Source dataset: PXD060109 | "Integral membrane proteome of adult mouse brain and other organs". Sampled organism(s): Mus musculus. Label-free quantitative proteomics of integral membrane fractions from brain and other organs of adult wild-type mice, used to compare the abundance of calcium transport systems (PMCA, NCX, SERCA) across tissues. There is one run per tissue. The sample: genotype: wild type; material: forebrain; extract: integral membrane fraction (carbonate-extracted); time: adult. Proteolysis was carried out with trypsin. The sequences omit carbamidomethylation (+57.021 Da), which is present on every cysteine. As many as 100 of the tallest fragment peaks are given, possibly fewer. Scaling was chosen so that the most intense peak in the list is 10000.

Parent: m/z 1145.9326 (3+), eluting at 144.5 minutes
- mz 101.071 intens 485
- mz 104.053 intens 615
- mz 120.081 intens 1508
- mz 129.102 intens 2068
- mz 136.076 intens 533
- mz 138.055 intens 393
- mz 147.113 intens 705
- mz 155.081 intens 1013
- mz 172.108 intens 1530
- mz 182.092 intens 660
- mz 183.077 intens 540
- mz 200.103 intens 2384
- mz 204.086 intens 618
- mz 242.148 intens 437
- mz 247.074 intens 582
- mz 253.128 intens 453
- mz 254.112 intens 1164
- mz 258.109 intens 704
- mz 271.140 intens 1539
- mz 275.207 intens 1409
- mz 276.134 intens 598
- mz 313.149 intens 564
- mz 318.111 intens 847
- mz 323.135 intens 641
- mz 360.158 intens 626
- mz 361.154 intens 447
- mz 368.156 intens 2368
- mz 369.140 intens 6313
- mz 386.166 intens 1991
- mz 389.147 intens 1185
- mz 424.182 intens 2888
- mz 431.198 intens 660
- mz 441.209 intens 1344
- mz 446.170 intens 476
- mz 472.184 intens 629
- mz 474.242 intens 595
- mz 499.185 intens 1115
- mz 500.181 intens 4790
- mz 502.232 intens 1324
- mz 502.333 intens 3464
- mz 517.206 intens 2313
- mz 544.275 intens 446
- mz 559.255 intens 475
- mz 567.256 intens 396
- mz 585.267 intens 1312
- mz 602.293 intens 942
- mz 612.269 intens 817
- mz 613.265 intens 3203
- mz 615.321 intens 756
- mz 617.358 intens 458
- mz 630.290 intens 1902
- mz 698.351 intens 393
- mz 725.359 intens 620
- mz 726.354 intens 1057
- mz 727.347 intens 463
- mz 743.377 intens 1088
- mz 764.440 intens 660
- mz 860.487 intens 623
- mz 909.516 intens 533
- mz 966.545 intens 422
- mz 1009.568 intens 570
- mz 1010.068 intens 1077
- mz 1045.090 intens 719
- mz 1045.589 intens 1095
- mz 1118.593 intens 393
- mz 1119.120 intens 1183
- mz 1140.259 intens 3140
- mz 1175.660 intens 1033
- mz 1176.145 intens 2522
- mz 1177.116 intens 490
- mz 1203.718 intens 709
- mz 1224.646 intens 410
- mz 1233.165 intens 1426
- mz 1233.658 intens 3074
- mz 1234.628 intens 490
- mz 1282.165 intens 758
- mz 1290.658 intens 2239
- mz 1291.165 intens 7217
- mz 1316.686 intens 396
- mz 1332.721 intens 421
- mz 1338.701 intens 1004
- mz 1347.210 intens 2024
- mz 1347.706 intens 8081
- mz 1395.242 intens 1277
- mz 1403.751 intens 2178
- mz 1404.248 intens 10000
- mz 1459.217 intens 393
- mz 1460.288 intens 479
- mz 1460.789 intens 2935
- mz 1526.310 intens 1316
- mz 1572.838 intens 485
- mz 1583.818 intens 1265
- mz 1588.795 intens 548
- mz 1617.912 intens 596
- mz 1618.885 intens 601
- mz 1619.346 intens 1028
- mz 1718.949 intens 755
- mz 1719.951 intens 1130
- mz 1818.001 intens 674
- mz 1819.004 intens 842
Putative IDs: {"QAADMILLDDNFASIVTGVEEGRLIFDNLKK": "almost certain, 99%"}
Theoretical neutral mass: 3434.7756 Da
Intensity explained: 58%
Bonds covered: 20 of 30
Measured neutral mass: 3434.776 Da
Order taken from the database: Q1-A2, N11-F12, S14-I15, G18-E21, G22-I25, N28-L29
Labelled peaks: a1 at 101.07 | immonium M at 104.05 | immonium F at 120.08 | y1-H2O at 129.10 | y1 at 147.11 | a2 at 172.11 | b2-H2O at 182.09 | b2-NH3 at 183.08 | b2 at 200.10 | int. DM at 247.07 | b3-H2O at 253.13 | b3-NH3 at 254.11 | int. AAD at 258.11 | b3 at 271.14 | y2 at 275.21 | int. ADM at 318.11 | int. DMI at 360.16 | b4-H2O at 368.16 | b4-NH3 at 369.14 | b4 at 386.17 | int. AADM at 389.15 | int. ADMI at 431.20 | b5-NH3 at 500.18 | y4 at 502.33 | b5 at 517.21 | a6 at 602.29 | b6-NH3 at 613.27 | y5 at 617.36 | b6 at 630.29 | b7-H2O at 725.36 | b7-NH3 at 726.35 | b7 at 743.38 | y6 at 764.44 | y7-NH3 at 860.49 | y16++ at 909.52 | y18++ at 1009.57 | y18++ M+1 at 1010.07 | y19++ at 1045.09 | y19++ M+1 at 1045.59 | prec-NH3+++ at 1140.26 | y21++ at 1175.66 | y10 at 1203.72 | y22-NH3++ at 1224.65 | y22++ at 1233.17 | y22++ M+1 at 1233.66 | y23-NH3++ at 1282.17 | y23++ at 1290.66 | y24-NH3++ at 1338.70 | y24++ at 1347.21 | y25-NH3++ at 1395.24 | y25++ at 1403.75 | b27-NH3++ at 1459.22 | y26++ at 1460.29 | y14 at 1617.91 | y15 at 1718.95 | y15 M+1 at 1719.95 | y16 at 1818.00 | y16 M+1 at 1819.00